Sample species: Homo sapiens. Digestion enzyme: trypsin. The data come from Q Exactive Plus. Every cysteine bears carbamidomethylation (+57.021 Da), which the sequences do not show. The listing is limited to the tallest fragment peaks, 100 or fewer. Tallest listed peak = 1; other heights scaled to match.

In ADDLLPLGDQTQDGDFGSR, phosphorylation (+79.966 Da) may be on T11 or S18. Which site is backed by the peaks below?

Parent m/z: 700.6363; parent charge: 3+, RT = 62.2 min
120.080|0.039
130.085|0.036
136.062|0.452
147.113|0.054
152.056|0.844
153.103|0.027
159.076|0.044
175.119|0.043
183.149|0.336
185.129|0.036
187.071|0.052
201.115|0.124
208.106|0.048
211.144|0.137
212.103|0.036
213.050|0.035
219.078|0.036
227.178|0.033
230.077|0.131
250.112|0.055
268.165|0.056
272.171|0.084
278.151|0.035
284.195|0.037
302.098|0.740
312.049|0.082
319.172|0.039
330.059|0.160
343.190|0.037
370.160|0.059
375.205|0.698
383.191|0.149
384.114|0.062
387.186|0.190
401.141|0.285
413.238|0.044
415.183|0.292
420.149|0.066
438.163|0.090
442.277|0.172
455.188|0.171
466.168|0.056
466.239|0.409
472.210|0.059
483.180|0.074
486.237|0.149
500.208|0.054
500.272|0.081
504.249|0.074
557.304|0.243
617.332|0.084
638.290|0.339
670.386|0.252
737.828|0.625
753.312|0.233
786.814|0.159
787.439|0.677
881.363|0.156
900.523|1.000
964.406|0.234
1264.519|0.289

The modification resides on T11; written in full, ADDLLPLGDQT[Phospho]QDGDFGSR. y4 at 466.239, y6 at 638.290 and y7 at 753.312: consistent with T11, not with S18.

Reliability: 99%
Peaks accounted for: 175.12 -> y1, 319.17 -> y3, 466.24 -> y4, 638.29 -> y6, 753.31 -> y7, 881.36 -> y8, 786.81 -> y14++, 187.07 -> b2, 302.10 -> b3, 415.18 -> b4, 964.41 -> y9-H3PO4, 1264.52 -> y12-H3PO4, 737.83 -> y14-H3PO4++, 159.08 -> a2, 387.19 -> a4, 268.17 -> int. PLG, 383.19 -> int. PLGD, 120.08 -> immonium F
Probably co-isolated: DNNGVIGLLEPMK, 2+, precursor 700.37. Ions: 147.11 -> y1, 230.08 -> b2, 278.15 -> y2, 375.21 -> y3, 401.14 -> b4, 500.21 -> b5, 504.25 -> y4, 617.33 -> y5, 787.44 -> y7, 900.52 -> y8